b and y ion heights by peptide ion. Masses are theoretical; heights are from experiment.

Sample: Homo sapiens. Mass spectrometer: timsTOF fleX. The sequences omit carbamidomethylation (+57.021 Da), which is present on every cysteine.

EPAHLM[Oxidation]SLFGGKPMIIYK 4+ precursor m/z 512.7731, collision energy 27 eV
310.176 : 999 "y2+" / 382.722 : 741 "y6++" / 503.791 : 659 "y9++" / 536.344 : 628 "y4+" / 577.326 : 659 "y10++"
633.868 : 690 "y11++" / 677.384 : 865 "y12++" / 764.438 : 979 "y6+" / 892.532 : 608 "y7+" / 1006.575 : 402 "y9+"

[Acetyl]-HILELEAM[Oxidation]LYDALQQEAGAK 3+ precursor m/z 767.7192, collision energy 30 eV
597.293 : 733 "y11++" / 653.836 : 252 "y12++" / 731.368 : 252 "y7+" / 915.489 : 37 "y9+" / 978.475 : 999 "b16++"
995.487 : 189 "b8+" / 1030.516 : 170 "y10+" / 1078.022 : 218 "b19++" / 1193.580 : 185 "y11+" / 1306.664 : 152 "y12+"

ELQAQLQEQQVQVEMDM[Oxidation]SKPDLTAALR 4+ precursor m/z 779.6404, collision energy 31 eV
359.240 : 426 "y3+" / 371.193 : 360 "b3+" / 442.230 : 401 "b4+" / 531.325 : 344 "y5+" / 570.288 : 688 "b5+"
644.409 : 753 "y6+" / 667.343 : 508 "y12++" / 683.372 : 598 "b6+" / 732.863 : 729 "y13++" / 759.436 : 508 "y7+"
797.384 : 999 "y14++" / 811.431 : 573 "b7+" / 846.918 : 835 "y15++" / 856.489 : 606 "y8+" / 910.948 : 909 "y16++"
940.473 : 450 "b8+" / 960.482 : 360 "y17++" / 1024.511 : 540 "y18++" / 1068.532 : 82 "b9+" / 1088.541 : 598 "y19++"
1130.533 : 590 "b19++" / 1196.591 : 336 "b10+" / 1217.091 : 524 "y21++" / 1295.659 : 254 "b11+" / 1423.718 : 270 "b12+"

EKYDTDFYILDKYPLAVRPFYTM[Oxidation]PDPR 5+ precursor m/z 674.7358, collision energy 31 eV
272.172 : 999 "y2+" / 316.147 : 780 "y5++" / 484.251 : 759 "y4+" / 536.235 : 437 "b4+" / 588.266 : 677 "b9++"
631.287 : 531 "y5+" / 732.334 : 364 "y6+" / 733.366 : 624 "y12++" / 752.310 : 510 "b6+" / 766.369 : 333 "b12++"
838.435 : 239 "y14++" / 847.901 : 552 "b13++" / 899.378 : 583 "b7+" / 952.969 : 874 "b15++" / 1041.527 : 614 "y17++"
1062.442 : 395 "b8+" / 1164.599 : 541 "b19++"

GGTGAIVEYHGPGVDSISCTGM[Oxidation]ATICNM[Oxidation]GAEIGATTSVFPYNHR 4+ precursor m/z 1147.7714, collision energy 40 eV
457.241 : 626 "b6+" / 685.352 : 638 "b8+" / 833.405 : 518 "y6+" / 990.965 : 674 "y18++" / 1070.981 : 999 "y19++"
1081.978 : 481 "b22++" / 1168.020 : 349 "b24++" / 1178.047 : 578 "y21++" / 1213.565 : 445 "y22++" / 1224.562 : 433 "b25++"
1295.638 : 277 "b14+" / 1446.133 : 470 "y26++"

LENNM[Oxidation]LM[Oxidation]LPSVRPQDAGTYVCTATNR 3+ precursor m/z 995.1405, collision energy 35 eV
543.256 : 538 "y9++" / 731.339 : 307 "b6+" / 855.405 : 110 "y15++" / 878.375 : 505 "b7+" / 904.939 : 999 "y16++"
991.459 : 241 "b8+" / 996.981 : 505 "y18++" / 1053.523 : 395 "y19++" / 1127.041 : 494 "y20++" / 1131.548 : 362 "b20++"
1274.612 : 450 "b11+" / 1297.606 : 110 "b23++"

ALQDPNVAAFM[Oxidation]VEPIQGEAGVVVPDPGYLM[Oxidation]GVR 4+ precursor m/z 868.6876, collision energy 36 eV
428.214 : 732 "b4+" / 512.250 : 959 "y9++" / 560.776 : 999 "y10++" / 639.310 : 386 "b6+" / 737.890 : 633 "y14++"
809.415 : 376 "b8+" / 908.466 : 455 "y8+" / 1027.521 : 188 "b10+" / 1035.538 : 99 "y20++" / 1120.546 : 326 "y10+"
1219.614 : 99 "y11+"

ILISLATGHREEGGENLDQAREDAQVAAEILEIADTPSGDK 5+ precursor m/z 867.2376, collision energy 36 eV
319.161 : 74 "y3+" / 406.193 : 999 "y4+" / 503.246 : 651 "y5+" / 516.746 : 799 "y10++" / 573.288 : 681 "y11++"
604.294 : 614 "y6+" / 694.351 : 311 "y13++" / 719.321 : 962 "y7+" / 769.482 : 67 "b8+" / 790.358 : 814 "y8+"
895.973 : 555 "b17++" / 903.442 : 918 "y9+" / 1017.516 : 363 "b19++" / 1032.484 : 377 "y10+" / 1053.035 : 170 "b20++"
1145.568 : 355 "y11+" / 1258.652 : 207 "y12+" / 1352.668 : 163 "b25++" / 1387.695 : 141 "y13+" / 1437.721 : 385 "b27++"
1458.732 : 74 "y14+" / 1537.760 : 340 "b29++"

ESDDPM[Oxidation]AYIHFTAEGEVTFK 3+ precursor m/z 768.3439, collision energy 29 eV
395.229 : 548 "y3+" / 447.136 : 601 "b4+" / 680.361 : 451 "y6+" / 689.854 : 592 "y12++" / 712.295 : 999 "b12++"
762.261 : 274 "b7+" / 771.385 : 115 "y13++" / 806.904 : 610 "y14++" / 809.404 : 557 "y7+" / 880.441 : 548 "y8+"
928.948 : 804 "y16++" / 981.489 : 212 "y9+" / 1043.975 : 566 "y18++" / 1128.557 : 354 "y10+"

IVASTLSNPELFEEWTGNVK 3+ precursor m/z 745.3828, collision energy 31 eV
417.246 : 450 "y4+" / 472.277 : 538 "b5+" / 518.293 : 791 "y5+" / 555.267 : 900 "y9++" / 585.361 : 999 "b6+"
611.809 : 758 "y10++" / 672.393 : 253 "b7+" / 704.373 : 999 "y6+" / 724.856 : 813 "y12++" / 786.436 : 988 "b8+"
833.415 : 703 "y7+" / 932.460 : 505 "y16++" / 962.458 : 395 "y8+" / 1011.494 : 703 "y18++" / 1012.531 : 637 "b10+"
1109.526 : 966 "y9+" / 1125.615 : 472 "b11+" / 1222.610 : 637 "y10+" / 1448.706 : 373 "y12+" / 1530.769 : 121 "b14+"